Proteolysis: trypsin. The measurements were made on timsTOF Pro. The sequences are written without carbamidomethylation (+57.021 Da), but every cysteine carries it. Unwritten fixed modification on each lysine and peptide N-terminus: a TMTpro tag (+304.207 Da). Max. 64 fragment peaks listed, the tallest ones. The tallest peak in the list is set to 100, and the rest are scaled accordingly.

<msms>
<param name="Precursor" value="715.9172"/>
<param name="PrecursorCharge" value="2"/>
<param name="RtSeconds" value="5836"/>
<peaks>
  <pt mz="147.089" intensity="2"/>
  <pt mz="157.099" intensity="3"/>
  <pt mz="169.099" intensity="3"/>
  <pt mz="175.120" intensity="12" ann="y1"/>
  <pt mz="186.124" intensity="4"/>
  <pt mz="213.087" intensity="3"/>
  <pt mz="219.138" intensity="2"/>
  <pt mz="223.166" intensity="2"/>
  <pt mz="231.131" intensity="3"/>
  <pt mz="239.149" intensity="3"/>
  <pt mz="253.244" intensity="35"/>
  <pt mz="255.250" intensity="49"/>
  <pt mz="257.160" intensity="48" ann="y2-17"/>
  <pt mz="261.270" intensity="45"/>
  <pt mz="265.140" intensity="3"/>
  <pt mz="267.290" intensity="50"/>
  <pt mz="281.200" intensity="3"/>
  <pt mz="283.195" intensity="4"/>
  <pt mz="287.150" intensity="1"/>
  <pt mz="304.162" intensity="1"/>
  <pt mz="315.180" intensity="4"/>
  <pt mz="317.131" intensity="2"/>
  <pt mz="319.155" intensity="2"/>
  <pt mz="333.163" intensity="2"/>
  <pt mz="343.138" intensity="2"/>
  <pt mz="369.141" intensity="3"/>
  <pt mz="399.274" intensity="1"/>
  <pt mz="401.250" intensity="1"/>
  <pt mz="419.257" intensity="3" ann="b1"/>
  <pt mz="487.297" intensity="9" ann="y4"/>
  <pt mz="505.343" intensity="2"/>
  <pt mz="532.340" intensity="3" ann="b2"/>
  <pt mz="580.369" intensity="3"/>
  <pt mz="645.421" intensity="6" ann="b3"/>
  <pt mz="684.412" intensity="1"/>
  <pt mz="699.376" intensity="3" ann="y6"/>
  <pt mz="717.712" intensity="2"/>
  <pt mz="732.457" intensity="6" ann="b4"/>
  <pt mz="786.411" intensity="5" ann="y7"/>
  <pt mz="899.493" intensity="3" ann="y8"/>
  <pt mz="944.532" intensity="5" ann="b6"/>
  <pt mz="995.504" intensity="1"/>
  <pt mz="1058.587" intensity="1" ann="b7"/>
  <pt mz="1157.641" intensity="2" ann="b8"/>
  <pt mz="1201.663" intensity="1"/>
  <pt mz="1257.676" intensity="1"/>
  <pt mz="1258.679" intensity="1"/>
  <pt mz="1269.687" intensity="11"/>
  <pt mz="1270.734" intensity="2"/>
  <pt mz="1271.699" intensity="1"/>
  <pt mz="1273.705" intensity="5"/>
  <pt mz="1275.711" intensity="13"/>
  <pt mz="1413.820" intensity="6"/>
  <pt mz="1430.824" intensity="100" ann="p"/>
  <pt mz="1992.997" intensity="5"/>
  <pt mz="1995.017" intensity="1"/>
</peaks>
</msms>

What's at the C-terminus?
R = arginine.

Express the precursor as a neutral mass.
The value is 1429.820 Da, the product of (m/z − 1.00728) and 2.

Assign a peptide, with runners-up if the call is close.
{"NLLSPDNVVR": "firm"}

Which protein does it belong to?
Importin-5 (A0A8C2LJ38), residues 17 to 26.

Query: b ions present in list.
b1, b2, b3, b4, b6, b7 and b8.